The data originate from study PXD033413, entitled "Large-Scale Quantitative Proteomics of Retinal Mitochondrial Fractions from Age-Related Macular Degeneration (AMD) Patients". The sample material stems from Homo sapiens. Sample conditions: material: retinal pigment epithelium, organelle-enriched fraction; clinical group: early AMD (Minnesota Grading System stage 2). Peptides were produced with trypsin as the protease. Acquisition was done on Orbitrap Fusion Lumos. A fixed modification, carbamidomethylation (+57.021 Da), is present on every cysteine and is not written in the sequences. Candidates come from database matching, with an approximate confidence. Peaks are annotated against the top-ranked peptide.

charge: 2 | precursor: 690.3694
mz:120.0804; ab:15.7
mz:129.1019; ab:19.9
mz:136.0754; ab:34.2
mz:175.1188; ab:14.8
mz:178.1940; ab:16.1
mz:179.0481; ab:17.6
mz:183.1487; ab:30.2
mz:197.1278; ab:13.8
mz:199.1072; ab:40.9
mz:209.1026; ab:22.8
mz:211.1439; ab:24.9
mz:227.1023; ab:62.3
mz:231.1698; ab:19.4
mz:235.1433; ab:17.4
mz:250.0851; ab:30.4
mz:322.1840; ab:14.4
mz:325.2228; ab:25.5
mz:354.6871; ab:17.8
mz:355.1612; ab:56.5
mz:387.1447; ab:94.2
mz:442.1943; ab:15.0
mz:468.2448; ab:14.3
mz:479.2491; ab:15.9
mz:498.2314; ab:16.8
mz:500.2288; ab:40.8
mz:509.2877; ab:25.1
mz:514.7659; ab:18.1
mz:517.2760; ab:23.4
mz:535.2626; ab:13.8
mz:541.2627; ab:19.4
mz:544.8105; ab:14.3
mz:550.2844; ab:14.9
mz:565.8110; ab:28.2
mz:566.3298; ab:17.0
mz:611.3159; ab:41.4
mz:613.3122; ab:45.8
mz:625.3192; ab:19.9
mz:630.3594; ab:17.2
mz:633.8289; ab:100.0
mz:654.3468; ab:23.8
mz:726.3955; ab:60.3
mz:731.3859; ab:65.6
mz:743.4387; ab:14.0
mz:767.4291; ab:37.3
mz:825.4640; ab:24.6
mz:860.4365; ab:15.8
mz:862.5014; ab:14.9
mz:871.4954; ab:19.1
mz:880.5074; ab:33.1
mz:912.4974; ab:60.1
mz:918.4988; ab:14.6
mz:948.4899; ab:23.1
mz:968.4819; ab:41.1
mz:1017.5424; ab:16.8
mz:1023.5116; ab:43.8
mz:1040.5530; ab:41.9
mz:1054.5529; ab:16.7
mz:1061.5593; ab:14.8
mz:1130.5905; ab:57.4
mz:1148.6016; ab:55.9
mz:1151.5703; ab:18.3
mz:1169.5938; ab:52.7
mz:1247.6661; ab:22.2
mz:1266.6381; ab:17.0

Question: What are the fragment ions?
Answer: 179.0481 = y1; 183.1487 = a2; 199.1072 = PE-28 internal; 209.1026 = HA internal; 211.1439 = b2; 227.1023 = PE internal; 250.0851 = y2; 355.1612 = PEQ internal; 387.1447 = y3; 442.1943 = PEQS internal; 468.2448 = b4; 500.2288 = y4; 541.2627 = PEQSV internal; 613.3122 = y5; 625.3192 = y11-17^2+; 633.8289 = y11^2+; 654.3468 = b6; 726.3955 = y6; 767.4291 = b7; 825.4640 = y7; 862.5014 = b8-18; 880.5074 = b8; 912.4974 = y8; 1040.5530 = y9; 1169.5938 = y10

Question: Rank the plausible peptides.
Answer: {"IPEQSVLLLHAC": "confident"}

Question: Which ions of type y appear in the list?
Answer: y1, y2, y3, y4, y5, y6, y7, y8, y9, y10 and y11.

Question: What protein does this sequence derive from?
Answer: Aspartate aminotransferase, mitochondrial (GOT2, P00505), residues 201 to 212.